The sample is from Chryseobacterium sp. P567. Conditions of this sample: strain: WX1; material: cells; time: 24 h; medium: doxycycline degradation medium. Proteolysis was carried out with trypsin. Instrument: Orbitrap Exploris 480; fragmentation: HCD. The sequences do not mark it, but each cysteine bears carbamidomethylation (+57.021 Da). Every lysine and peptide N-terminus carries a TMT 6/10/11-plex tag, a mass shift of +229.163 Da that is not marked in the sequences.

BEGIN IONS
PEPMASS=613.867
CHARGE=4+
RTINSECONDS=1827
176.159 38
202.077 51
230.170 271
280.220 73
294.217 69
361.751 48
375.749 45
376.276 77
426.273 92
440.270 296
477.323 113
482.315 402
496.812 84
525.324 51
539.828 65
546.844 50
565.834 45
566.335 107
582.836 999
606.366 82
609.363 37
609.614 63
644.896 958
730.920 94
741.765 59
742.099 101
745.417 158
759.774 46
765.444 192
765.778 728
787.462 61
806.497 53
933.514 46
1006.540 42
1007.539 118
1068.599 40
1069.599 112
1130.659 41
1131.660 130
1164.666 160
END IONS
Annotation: y1 +K (376.28); y2 +T (477.32); y3 +E (606.37); y4++ +K (482.32); y5++ +N[Deamidated] (539.83); y7++ +PL (644.90); y9++ +GD (730.92); y10++ +I (787.46); y12++ +YE (933.51); b1++ +K (294.22); b2++ +Y (375.75); b3++ +E (440.27); b4++ +I (496.81); b5++ +G (525.32); b6 +D (1164.67); b6++ (582.84); b9++ +PLN[Deamidated] (745.42); prec-H2O++++ (609.36); prec-NH3++++ (609.61); tag ion (230.17)
Peptide: KYEIGDPLN[Deamidated]KETK
Assignment confidence: 99%
Chemical formula: C100[13C]16H190N20[15N]4O32 | Share of listed intensity explained: 66% | Cleavages seen: 11 of 12 | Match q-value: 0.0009 | Observed mass: 2451.439 Da